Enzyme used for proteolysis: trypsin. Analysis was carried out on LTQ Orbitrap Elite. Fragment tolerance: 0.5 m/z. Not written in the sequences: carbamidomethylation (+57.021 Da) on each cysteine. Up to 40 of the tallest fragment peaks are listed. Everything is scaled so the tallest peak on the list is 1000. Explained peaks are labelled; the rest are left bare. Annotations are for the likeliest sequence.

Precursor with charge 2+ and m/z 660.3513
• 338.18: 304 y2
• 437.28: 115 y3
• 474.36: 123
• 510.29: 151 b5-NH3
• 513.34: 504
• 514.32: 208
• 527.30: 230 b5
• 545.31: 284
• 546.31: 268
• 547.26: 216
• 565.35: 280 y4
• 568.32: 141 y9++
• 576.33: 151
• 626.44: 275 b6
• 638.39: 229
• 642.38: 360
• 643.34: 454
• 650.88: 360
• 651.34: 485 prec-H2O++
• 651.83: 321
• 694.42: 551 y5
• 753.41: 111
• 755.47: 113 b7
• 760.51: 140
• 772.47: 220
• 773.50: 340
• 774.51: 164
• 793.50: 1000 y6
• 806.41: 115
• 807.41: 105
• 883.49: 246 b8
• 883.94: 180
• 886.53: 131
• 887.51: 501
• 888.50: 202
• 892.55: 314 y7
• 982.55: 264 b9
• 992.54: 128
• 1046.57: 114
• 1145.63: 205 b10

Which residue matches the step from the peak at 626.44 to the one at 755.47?
The gap amounts to 129.03; the matching residue is glutamate (E) at residue mass 129.04.

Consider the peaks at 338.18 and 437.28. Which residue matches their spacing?
Between the peaks lies a gap of 99.10, matching valine (V), for which the residue mass is 99.07.

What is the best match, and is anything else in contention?
LADQVVEQVYR - very high